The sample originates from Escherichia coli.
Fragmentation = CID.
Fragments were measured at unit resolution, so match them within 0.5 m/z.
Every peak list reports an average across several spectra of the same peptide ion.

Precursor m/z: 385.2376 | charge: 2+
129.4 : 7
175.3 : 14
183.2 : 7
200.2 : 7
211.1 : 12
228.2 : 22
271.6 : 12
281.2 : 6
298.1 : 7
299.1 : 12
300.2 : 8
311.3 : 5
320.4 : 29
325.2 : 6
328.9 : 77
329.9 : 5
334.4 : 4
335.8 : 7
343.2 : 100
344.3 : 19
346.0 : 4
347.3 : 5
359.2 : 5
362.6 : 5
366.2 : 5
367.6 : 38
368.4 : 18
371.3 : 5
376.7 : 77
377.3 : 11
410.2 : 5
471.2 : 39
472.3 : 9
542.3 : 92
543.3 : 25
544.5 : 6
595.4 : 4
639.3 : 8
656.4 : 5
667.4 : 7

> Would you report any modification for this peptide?
Nope.

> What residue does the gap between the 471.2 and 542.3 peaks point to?
The gap equals 71.1 and corresponds to alanine (A), which has a residue mass of 71.0.

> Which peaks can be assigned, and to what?
175.3 y1, 200.2 a2, 211.1 b2-NH3, 228.2 b2, 271.6 y5^2+, 281.2 b3-H2O, 299.1 b3, 325.2 y3-H2O, 328.9 y6^2+, 343.2 y3, 376.7 precursor-H2O^2+, 410.2 b4-NH3, 471.2 y4, 472.3 y4 isotope, 542.3 y5, 543.3 y5 isotope, 595.4 b6, 639.3 y6-NH3, 656.4 y6

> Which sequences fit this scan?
{"LNAKPAR": 0.98}

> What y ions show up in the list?
y1, y3, y4, y5 and y6.

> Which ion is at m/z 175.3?
At m/z 175.3 the ion is y1, which denotes the last residue (R), charge 1+.

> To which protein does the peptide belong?
Glucose-6-phosphate 1-dehydrogenase (zwf, P0AC53), residues 136 to 142.

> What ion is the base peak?
m/z: 343.2 | Ion: y3 | Description: the last 3 residues (PAR), charge 1+